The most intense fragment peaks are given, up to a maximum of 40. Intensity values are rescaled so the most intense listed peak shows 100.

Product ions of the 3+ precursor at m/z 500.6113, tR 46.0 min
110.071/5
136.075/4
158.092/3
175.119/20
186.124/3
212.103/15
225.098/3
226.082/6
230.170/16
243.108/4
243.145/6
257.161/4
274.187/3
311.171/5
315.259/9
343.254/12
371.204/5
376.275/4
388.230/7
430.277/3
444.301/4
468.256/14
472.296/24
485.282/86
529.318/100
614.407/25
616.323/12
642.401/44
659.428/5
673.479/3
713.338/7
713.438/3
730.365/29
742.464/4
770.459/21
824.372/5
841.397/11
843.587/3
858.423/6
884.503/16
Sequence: [TMT6plex]-IEGIQNMPNVR, probability 0.99
Mods: a TMT 6/10/11-plex tag on the N-terminus
Chemical formula: C61[13C]4H111N18[15N]O19S
Monoisotopic mass: 1498.8129 Da
Precursor error: -0.5 ppm
Explained intensity: 92%
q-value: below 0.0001
Protein's organism: Mus musculus
Assigned peaks:
110.071/5 [none]
136.075/4 [none]
158.092/3 [y1-NH3]
175.119/20 [y1]
186.124/3 [none]
212.103/15 [internal PN]
225.098/3 [none]
226.082/6 [none]
230.170/16 [cleaved tag]
243.108/4 [internal QN]
243.145/6 [y4^2]
257.161/4 [y2-NH3]
274.187/3 [y2]
311.171/5 [internal PNV]
315.259/9 [a1]
343.254/12 [b1]
371.204/5 [y3-NH3]
376.275/4 [none]
388.230/7 [y3]
430.277/3 [none]
444.301/4 [a2]
468.256/14 [y4-NH3]
472.296/24 [b2]
485.282/86 [y4]
529.318/100 [b3]
614.407/25 [a4]
616.323/12 [y5]
642.401/44 [b4]
659.428/5 [none]
673.479/3 [none]
713.338/7 [y6-NH3]
713.438/3 [none]
730.365/29 [y6]
742.464/4 [a5]
770.459/21 [b5]
824.372/5 [none]
841.397/11 [y7-NH3]
843.587/3 [none]
858.423/6 [y7]
884.503/16 [b6]

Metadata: The sample was prepared from Mus musculus. The sample: strain: C57BL/6N; sex: male and female mixed in TMT set. Digestion enzyme: trypsin. Mass spectrometer: Orbitrap Exploris 240. Fragmentation method: HCD.